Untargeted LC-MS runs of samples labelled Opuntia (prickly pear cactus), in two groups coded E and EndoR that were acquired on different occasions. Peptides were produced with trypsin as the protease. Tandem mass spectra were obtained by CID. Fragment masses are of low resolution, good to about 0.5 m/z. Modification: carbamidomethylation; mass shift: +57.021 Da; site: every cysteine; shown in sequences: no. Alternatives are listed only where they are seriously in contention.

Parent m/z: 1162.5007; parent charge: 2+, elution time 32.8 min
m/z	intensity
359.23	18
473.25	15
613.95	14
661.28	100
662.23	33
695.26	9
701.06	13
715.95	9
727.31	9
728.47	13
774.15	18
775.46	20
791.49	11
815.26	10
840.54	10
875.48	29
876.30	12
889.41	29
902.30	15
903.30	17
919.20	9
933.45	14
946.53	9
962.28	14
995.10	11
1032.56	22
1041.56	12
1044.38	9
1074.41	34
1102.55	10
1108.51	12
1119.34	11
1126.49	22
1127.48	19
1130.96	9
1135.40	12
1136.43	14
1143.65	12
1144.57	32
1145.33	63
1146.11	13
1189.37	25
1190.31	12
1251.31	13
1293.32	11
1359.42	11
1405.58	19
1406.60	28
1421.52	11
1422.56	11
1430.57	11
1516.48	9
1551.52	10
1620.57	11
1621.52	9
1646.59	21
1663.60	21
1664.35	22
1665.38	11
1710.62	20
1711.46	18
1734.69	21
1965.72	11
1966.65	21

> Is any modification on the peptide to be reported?
No modifications to list.

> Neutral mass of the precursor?
Subtract 1.00728 from the m/z and multiply the result by 2: 2322.987 Da.

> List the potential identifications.
#1 LESEMNSQSEDGQDISTNPSR, 0.99

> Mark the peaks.
y3 = 359.23, y4 = 473.25, y6 = 661.28, y6 isotope = 662.23, y8 = 889.41, b8-NH3 = 902.30, b8 = 919.20, y17^2+ = 933.45, y19-H2O^2+ = 1032.56, y19^2+ = 1041.56, y10 = 1074.41, b10 = 1135.40, y11 = 1189.37, y11 isotope = 1190.31, y13 = 1405.58, y15 = 1620.57, y15 isotope = 1621.52, b15-NH3 = 1646.59, b15 = 1663.60, y16 = 1734.69, b18 = 1965.72

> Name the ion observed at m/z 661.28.
The identity of the m/z 661.28 peak is y6: the last 6 residues (STNPSR), charge 1+.

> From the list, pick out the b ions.
b8, b10, b15 and b18.

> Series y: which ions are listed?
y3, y4, y6, y8, y10, y11, y13, y15, y16, y17 and y19.

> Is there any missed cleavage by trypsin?
No site was missed.